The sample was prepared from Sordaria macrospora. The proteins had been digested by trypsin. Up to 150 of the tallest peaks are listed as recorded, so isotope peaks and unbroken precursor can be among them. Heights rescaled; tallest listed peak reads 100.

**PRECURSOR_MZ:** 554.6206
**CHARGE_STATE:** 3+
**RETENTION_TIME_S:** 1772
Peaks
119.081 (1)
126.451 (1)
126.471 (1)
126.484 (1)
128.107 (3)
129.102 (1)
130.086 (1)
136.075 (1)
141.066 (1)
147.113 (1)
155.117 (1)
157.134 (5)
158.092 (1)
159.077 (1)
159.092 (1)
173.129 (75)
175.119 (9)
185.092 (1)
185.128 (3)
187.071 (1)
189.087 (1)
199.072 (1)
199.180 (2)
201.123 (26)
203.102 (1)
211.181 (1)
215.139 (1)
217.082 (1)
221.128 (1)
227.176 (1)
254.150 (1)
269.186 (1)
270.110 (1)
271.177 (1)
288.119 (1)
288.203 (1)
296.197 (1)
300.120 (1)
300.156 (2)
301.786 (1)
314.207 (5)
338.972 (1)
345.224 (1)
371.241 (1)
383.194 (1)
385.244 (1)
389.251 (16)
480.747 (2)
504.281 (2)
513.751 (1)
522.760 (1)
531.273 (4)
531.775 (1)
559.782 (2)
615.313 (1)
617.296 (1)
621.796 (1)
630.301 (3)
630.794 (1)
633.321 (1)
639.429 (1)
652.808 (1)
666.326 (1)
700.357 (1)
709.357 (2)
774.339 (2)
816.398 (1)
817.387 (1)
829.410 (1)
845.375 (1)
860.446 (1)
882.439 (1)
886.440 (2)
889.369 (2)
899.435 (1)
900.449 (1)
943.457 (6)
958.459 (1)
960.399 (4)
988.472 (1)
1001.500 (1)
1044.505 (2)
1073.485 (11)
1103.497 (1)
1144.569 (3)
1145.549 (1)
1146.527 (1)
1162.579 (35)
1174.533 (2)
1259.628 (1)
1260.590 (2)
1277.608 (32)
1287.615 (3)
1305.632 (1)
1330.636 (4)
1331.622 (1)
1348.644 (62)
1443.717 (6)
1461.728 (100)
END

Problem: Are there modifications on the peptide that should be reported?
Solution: Nope.

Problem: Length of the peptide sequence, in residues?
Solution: 16 residues in total.

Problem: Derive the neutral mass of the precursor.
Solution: Neutral mass = 3 × (m/z − 1.00728) = 1660.840 Da.

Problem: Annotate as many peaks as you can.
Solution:
141.066: internal-TG-H2O
157.134: internal-LA-CO
158.092: y(1)-NH3
159.077: internal-TG
173.129: a(2)
175.119: y(1)
185.092: internal-TT-H2O
185.128: internal-LA
187.071: internal-AD
189.087: internal-DT-CO
199.072: internal-DT-H2O
199.180: internal-IL-CO
201.123: b(2)
203.102: internal-TT
215.139: internal-TL
217.082: internal-DT
227.176: internal-IL
270.110: internal-ADT-H2O
271.177: y(2)-NH3
288.119: internal-ADT
288.203: y(2)
296.197: b(3)-H2O
300.156: internal-LAD
314.207: b(3)
371.241: y(3)-H2O
385.244: b(4)
389.251: y(3)
480.747: y(9) 2+
504.281: y(4)
522.760: y(10)-NH3 2+
531.273: y(10) 2+
531.775: y(10) 2+ isotope
615.313: y(5)-H2O
630.301: y(12)-H2O 2+
630.794: y(12)-NH3 2+
633.321: y(5)
829.410: y(7)-NH3
886.440: y(8)-NH3
943.457: y(9)-NH3
1044.505: y(10)-NH3
1144.569: y(11)-H2O
1145.549: y(11)-NH3
1162.579: y(11)
1260.590: y(12)-NH3
1277.608: y(12)
1330.636: y(13)-H2O
1331.622: y(13)-NH3
1348.644: y(13)
1443.717: y(14)-H2O
1461.728: y(14)

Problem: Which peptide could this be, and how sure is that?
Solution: SILADTTGGGREDTLR, near certain, 99%

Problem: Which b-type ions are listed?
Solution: b2, b3 and b4.

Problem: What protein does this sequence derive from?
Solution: IVY1 protein (SMACR_05470, A0A8S8ZIE2), residues 361 to 376.